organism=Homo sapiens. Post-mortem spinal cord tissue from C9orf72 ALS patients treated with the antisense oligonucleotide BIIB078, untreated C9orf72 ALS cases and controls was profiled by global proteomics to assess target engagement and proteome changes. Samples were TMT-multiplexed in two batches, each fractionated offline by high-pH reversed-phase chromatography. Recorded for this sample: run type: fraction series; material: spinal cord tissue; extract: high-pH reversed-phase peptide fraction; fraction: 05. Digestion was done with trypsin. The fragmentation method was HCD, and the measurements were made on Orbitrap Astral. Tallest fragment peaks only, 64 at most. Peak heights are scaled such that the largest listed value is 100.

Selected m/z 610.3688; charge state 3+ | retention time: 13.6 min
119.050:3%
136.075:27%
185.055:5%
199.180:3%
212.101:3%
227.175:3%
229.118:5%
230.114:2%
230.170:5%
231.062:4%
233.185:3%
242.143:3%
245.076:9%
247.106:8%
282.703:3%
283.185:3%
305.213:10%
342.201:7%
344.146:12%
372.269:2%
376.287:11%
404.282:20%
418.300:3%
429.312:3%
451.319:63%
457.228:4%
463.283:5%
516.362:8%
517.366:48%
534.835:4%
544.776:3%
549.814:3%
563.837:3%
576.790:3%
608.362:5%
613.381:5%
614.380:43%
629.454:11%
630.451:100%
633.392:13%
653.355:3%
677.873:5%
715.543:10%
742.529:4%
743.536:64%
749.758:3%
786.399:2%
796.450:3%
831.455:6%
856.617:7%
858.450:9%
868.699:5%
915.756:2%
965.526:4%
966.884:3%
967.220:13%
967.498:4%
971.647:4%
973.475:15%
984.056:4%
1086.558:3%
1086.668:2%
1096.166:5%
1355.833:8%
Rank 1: [+304.2071]-VLLLIDDEYK[+304.2071]
Probability: 99%
Calculated monoisotopic mass: 1828.0843 Da
Precursor error: +0.1 ppm
Matched intensity: 73%
From protein: ER membrane protein complex subunit 1 (EMC1, Q8N766)
Position in protein: 639-648
Precursor neutral mass: 1828.085 Da
Residues the ladder does not order: none
Fragment matches: b3 (630.451), b4 (743.536), y1 (451.319), b2 (517.366), y2 (614.380), imm. Y (136.075), b1 (404.282), y5 (973.475), int. IDD (344.146), a1 (376.287), whole tag (305.213), a4 (715.543), y4 (858.450), int. DE (245.076), b5 (856.617), int. LID (342.201), int. ID (229.118), int. DD (231.062), int. LIDD (457.228), b6 (971.647), int. LL-CO (199.180), y6 (1086.558), int. LL (227.175), b7 (1086.668)